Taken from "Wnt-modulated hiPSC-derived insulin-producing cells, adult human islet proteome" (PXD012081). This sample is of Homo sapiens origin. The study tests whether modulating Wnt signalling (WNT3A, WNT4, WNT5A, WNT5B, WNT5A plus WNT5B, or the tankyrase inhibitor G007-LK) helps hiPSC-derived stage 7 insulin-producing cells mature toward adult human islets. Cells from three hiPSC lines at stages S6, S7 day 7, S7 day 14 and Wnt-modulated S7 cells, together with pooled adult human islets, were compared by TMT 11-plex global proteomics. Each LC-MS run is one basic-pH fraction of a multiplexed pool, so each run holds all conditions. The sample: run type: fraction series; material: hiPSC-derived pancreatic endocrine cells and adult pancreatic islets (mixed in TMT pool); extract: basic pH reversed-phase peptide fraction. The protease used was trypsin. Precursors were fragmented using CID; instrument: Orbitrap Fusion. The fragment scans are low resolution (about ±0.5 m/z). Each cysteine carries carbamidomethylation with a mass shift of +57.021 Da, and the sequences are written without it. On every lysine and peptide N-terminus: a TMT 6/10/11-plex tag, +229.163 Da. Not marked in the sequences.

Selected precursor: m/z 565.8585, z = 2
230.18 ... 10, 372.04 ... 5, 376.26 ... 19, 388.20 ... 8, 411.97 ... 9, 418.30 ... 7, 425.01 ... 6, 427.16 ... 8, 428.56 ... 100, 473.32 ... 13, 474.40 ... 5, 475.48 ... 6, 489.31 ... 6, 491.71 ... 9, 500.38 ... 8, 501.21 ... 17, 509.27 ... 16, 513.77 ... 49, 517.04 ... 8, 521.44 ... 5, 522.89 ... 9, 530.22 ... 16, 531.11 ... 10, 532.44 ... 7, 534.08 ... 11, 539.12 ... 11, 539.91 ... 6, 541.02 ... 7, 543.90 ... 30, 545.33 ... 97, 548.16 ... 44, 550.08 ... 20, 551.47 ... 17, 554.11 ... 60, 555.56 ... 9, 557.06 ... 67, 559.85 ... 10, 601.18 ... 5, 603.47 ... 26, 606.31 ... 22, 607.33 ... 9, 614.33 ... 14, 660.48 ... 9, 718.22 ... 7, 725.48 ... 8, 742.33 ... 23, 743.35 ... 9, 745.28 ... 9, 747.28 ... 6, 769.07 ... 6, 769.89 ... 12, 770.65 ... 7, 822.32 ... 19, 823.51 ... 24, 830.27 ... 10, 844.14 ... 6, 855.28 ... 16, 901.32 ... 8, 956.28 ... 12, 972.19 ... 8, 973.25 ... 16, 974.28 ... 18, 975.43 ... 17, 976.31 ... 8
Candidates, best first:
#1 ASLLQLTR, 99%
PTMs: only the fixed ones | Formula: C47[13C]4H92N13[15N]O14 | Precursor mass error: +0.2 ppm | Share of listed intensity explained: 15% | Backbone bonds with an ion: 5 of 7 | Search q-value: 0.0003 | Organism: Homo sapiens
Annotated peaks: [(557.06, "precursor-H2O 2+"), (742.33, "b5"), (501.21, "b3"), (614.33, "b4"), (473.32, "a3"), (830.27, "y7"), (743.35, "y6"), (388.20, "b2")]